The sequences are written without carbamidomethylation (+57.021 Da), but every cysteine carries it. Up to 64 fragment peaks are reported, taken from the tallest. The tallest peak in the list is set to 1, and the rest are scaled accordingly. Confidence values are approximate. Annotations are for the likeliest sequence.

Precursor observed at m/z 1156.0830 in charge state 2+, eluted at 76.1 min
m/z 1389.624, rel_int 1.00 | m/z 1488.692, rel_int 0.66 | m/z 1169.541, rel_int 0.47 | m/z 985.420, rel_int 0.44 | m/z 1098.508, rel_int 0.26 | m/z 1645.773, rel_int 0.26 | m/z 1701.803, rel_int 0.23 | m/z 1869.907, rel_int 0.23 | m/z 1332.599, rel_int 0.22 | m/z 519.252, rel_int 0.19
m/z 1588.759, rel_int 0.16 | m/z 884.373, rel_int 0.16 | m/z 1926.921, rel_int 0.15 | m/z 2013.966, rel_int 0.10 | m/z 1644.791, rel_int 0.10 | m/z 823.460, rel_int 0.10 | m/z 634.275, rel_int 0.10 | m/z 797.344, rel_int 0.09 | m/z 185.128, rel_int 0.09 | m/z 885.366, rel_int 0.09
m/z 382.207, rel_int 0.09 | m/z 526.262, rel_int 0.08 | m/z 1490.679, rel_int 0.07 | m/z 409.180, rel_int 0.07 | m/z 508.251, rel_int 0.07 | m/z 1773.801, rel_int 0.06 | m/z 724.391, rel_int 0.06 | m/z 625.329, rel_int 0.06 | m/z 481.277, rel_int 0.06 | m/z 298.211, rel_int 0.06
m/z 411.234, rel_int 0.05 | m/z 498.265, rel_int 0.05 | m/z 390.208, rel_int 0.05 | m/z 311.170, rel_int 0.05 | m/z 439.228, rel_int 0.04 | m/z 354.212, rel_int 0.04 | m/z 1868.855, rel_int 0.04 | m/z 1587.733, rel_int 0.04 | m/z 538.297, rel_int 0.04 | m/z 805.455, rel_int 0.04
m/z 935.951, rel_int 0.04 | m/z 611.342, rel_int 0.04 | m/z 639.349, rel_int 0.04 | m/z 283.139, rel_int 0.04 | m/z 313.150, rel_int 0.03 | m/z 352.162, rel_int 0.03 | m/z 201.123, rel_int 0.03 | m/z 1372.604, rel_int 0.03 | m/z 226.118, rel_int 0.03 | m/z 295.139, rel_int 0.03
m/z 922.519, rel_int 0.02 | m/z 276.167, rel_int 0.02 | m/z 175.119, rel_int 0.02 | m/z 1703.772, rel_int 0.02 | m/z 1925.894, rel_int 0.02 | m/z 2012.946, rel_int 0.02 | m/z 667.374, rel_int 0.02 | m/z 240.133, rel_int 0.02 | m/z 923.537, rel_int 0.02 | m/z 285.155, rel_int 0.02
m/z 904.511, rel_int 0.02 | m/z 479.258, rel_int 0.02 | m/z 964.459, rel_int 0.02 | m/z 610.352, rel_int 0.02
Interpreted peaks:
y1 175.119
y2 276.167
y3 390.208
y4 519.252
y5 634.275
y6 797.344
y7 884.373
y8 985.420
y9 1098.508
y10 1169.541
y11 1332.599
y12 1389.624
y13 1488.692
y14 1587.733
y15 1644.791
y16 1701.803
y18 1869.907
y19 1926.921
y20 2013.966
b2 185.128
b3 298.211
b7 610.352
b8 667.374
b9 724.391
b10 823.460
b11 922.519
y12-NH3 1372.604
b10-H2O 805.455
b11-H2O 904.511
internal-LS 201.123
internal-GPA 226.118
internal-GPAG 283.139
internal-AGGV 285.155
internal-SGPA 313.150
internal-PAGGV 382.207
internal-PAGGVV 481.277
Leading candidate: AILSGPAGGVVGYAITSYDENTR 0.99
Molecular formula: C101H159N27O35
Theoretical neutral mass: 2310.1492 Da
Precursor mass error: +1.0 ppm
Intensity explained: 77%
Bond coverage: 20 of 22
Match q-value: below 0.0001
Order taken from the database: A1-I2, P6-A7

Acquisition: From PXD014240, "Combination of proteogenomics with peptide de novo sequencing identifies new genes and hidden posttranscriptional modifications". Material from Sordaria macrospora was analysed. The sample: strain: R19027 (wild type); genotype: wild type; genome: PRJNA391581; material: mycelium; time: 7 days; medium: BMM liquid medium; method: trypsin digestion, pH 8. Proteolysis was carried out with trypsin.